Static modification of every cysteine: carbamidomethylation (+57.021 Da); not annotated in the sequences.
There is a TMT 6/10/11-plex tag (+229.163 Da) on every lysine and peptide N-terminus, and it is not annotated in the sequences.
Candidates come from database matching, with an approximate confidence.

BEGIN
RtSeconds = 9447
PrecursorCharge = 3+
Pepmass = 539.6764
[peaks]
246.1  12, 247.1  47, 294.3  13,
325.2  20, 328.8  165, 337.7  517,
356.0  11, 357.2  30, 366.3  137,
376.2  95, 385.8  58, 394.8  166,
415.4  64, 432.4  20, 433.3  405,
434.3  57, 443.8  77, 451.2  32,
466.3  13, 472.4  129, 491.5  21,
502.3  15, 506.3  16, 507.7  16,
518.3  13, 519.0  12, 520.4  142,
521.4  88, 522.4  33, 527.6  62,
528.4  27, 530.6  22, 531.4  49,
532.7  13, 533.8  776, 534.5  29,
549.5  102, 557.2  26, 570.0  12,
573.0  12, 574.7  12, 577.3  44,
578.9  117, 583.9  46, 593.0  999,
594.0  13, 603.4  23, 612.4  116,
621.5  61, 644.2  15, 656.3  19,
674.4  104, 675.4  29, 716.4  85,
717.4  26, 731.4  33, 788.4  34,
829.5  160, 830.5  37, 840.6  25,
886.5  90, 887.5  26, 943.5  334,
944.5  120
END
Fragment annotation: 337.7 = y5(2+); 357.2 = y6-H2O(2+); 366.3 = y6(2+); 376.2 = y1; 394.8 = y7(2+); 433.3 = y2; 434.3 = y2 13C; 443.8 = b6(2+); 451.2 = y8(2+); 472.4 = b7(2+); 520.4 = y3; 533.8 = parent-H2O(3+); 549.5 = b9(2+); 577.3 = y4; 583.9 = b10-H2O(2+); 593.0 = b10(2+); 603.4 = b3; 612.4 = b11-H2O(2+); 621.5 = b11(2+); 674.4 = y5; 675.4 = y5 13C; 716.4 = b4; 717.4 = b4 13C; 731.4 = y6; 788.4 = y7; 829.5 = b5; 830.5 = b5 13C; 886.5 = b6; 887.5 = b6 13C; 943.5 = b7; 944.5 = b7 13C
Peptide call: IIFIIGGPGSGK
Probability correct: 99%
Modified residues: only the fixed ones
Elemental formula: C71[13C]8H131N15[15N]2O18
Share of listed intensity explained: 82%
Bonds covered: 9 of 11
Protein: Adenylate kinase isoenzyme 5 (AK5, Q9Y6K8)
Species: Homo sapiens

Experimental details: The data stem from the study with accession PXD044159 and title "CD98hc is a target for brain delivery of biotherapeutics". Organism: Homo sapiens. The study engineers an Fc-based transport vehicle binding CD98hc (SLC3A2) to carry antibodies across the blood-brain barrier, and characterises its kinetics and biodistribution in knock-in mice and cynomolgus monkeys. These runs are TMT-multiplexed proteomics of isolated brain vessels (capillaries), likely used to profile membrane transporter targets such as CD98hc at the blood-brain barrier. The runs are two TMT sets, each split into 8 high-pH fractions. Protein cleavage by trypsin. Mass spectrometer: Orbitrap Fusion. Fragmentation method: CID. Low-resolution MS/MS; allow 0.5 m/z on fragment masses.